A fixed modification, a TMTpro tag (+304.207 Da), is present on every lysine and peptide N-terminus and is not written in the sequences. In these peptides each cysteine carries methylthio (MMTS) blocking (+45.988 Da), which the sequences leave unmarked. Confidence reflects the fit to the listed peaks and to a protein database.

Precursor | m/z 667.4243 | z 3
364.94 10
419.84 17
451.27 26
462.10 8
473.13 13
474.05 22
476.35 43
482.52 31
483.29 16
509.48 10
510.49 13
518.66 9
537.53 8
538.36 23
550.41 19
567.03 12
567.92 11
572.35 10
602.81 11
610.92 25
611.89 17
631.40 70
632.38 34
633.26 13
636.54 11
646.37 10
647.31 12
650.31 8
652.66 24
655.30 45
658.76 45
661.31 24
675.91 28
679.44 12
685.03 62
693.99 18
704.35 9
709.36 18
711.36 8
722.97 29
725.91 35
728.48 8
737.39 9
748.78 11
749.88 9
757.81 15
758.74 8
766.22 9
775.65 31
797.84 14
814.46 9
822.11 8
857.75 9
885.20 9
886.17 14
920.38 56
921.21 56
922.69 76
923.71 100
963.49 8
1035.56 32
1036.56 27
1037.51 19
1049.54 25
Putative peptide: TKLPSSVEVK 99%
Theoretical neutral mass: 1999.2499 Da; Share of listed intensity explained: 21%; Cleavages seen: 5 of 9; Source protein: Transcription initiation factor TFIID subunit 3 (TAF3, Q5VWG9); Position in protein: 513-522; Measured neutral mass: 1999.251 Da; Order not fixed by the main ion series: T1-K2, P4-V7
Matched peaks:
364.94 10 n/a
419.84 17 b(2)++
451.27 26 y(1)
462.10 8 n/a
473.13 13 n/a
474.05 22 n/a
476.35 43 b(3)++
482.52 31 n/a
483.29 16 n/a
509.48 10 n/a
510.49 13 n/a
518.66 9 n/a
537.53 8 n/a
538.36 23 n/a
550.41 19 y(2)
567.03 12 n/a
567.92 11 n/a
572.35 10 n/a
602.81 11 n/a
610.92 25 n/a
611.89 17 n/a
631.40 70 n/a
632.38 34 n/a
633.26 13 n/a
636.54 11 n/a
646.37 10 n/a
647.31 12 n/a
650.31 8 n/a
652.66 24 n/a
655.30 45 n/a
658.76 45 n/a
661.31 24 n/a
675.91 28 n/a
679.44 12 y(3)
685.03 62 n/a
693.99 18 n/a
704.35 9 n/a
709.36 18 n/a
711.36 8 n/a
722.97 29 n/a
725.91 35 b(8)++
728.48 8 n/a
737.39 9 n/a
748.78 11 n/a
749.88 9 n/a
757.81 15 n/a
758.74 8 n/a
766.22 9 n/a
775.65 31 b(9)++
797.84 14 n/a
814.46 9 n/a
822.11 8 n/a
857.75 9 n/a
885.20 9 n/a
886.17 14 n/a
920.38 56 n/a
921.21 56 n/a
922.69 76 n/a
923.71 100 a(3)
963.49 8 n/a
1035.56 32 n/a
1036.56 27 n/a
1037.51 19 n/a
1049.54 25 y(7)

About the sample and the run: Taxon: Homo sapiens. Experimental condition: strain: neuroblastoma cell line expressing inducible ALK-BirA*; material: cells; extract: streptavidin pull-down of biotinylated proteins. The digestion used trypsin. Instrument used: Orbitrap Fusion Lumos. Fragmentation used: CID. Low-resolution MS/MS; allow 0.5 m/z on fragment masses.